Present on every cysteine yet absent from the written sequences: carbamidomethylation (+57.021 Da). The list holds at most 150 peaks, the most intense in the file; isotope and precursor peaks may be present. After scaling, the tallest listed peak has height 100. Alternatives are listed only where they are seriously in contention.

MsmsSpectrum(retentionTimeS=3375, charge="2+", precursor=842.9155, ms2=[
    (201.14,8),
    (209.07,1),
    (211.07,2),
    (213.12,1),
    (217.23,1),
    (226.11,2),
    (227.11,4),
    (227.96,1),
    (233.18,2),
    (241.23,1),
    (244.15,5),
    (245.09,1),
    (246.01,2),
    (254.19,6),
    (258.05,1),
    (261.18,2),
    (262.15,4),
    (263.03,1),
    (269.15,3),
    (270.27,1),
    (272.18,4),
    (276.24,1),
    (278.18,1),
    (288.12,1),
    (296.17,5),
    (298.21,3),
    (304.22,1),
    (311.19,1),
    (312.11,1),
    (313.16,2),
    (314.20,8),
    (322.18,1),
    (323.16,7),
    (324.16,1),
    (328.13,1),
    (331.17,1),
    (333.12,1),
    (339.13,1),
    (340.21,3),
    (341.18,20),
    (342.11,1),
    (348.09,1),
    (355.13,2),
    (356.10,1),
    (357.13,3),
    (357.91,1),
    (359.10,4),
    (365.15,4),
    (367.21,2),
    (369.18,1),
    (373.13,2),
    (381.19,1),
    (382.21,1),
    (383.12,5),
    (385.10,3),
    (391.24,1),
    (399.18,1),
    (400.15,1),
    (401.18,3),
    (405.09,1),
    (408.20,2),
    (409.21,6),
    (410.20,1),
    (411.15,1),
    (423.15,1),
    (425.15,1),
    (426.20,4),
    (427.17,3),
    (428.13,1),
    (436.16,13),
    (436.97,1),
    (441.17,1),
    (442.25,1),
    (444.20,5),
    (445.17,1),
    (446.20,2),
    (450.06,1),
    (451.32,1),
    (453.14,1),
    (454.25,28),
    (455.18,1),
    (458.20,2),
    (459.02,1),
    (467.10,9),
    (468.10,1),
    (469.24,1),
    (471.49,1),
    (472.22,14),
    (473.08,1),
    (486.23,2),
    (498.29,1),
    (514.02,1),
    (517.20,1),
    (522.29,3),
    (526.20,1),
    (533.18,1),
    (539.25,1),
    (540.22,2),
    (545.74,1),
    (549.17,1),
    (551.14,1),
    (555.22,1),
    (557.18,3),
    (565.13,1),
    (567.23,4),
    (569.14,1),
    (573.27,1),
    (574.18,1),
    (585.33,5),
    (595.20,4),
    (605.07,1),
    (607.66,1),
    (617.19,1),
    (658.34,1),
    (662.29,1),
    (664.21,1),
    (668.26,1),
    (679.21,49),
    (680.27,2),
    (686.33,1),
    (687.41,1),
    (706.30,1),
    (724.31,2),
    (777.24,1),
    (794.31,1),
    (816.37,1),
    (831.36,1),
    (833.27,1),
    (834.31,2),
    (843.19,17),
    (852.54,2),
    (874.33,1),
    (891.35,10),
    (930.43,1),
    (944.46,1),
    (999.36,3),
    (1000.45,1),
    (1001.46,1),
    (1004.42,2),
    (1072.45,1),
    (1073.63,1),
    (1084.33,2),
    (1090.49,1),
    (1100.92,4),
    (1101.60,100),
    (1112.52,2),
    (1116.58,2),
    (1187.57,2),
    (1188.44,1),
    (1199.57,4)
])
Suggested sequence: KDEISLFQEWFDK, 0.90
Modifications: none; Molecular formula: C79H113N17O24; Precursor error: +1.2 ppm; Matched intensity: 10%; Backbone bonds with an ion: 7 of 12; From protein: Uncharacterized protein YobJ (yobJ, O34774); Species: Bacillus subtilis; Observed mass: 1683.816 Da; Residues the ladder does not order: K1-E3, S5-L6, Q8-E9, D12-K13
Fragment matches:
m/z 472.22: b8-H2O++
m/z 409.21: y3
m/z 227.11: b2-NH3
m/z 1199.57: y9
m/z 595.20: y4
m/z 262.15: y2
m/z 999.36: y7
m/z 226.11: b2-H2O
m/z 458.20: a4
m/z 373.13: b3
m/z 852.54: y6
m/z 355.13: b3-H2O
m/z 410.20: y3 13C
m/z 1000.45: y7 13C

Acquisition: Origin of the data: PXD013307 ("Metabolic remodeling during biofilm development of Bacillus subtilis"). The analysed material came from Bacillus subtilis subsp. subtilis NCIB 3610 = ATCC 6051 = DSM 10. Sample details: strain: NCIB 3610; material: pellicle biofilm cells; time: 32 h. The digestion used trypsin. Fragmentation = HCD. Fragment masses are of low resolution, good to about 0.5 m/z.